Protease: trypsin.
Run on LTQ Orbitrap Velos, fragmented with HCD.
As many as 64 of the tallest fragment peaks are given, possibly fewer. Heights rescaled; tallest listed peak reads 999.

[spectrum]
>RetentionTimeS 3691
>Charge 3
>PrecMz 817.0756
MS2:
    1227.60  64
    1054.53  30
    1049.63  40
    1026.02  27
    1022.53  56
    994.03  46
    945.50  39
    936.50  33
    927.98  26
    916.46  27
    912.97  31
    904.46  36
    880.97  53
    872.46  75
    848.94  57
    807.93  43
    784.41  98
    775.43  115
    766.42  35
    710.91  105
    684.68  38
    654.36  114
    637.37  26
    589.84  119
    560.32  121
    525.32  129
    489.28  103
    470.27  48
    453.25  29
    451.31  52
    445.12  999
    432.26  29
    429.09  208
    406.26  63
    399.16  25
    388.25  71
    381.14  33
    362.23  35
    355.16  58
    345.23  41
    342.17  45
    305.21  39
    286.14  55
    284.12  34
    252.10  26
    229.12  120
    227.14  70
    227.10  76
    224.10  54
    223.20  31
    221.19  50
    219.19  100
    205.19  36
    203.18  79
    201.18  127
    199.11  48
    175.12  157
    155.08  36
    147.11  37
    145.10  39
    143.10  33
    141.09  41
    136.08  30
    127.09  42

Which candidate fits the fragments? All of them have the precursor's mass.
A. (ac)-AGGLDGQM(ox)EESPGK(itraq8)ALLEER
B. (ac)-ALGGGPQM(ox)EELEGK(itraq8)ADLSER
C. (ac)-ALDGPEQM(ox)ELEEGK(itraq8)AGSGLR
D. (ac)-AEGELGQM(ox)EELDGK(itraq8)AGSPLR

C

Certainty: near certain, 99%
Labelled peaks:
175.12 y1
345.23 y3
432.26 y4
489.28 y5
560.32 y6
1049.63 y8
525.32 y8^2
589.84 y9^2
654.36 y10^2
710.91 y11^2
775.43 y12^2
848.94 y13^2
912.97 y14^2
1026.02 y16^2
1054.53 y17^2
227.14 b2
342.17 b3
766.42 y12-H2O^2
880.97 y14-CH4SO^2
904.46 y14-NH3^2
994.03 y16-CH4SO^2
1022.53 y17-CH4SO^2
284.12 internal GPE
286.14 internal LDG
355.16 internal PEQ
305.21 whole tag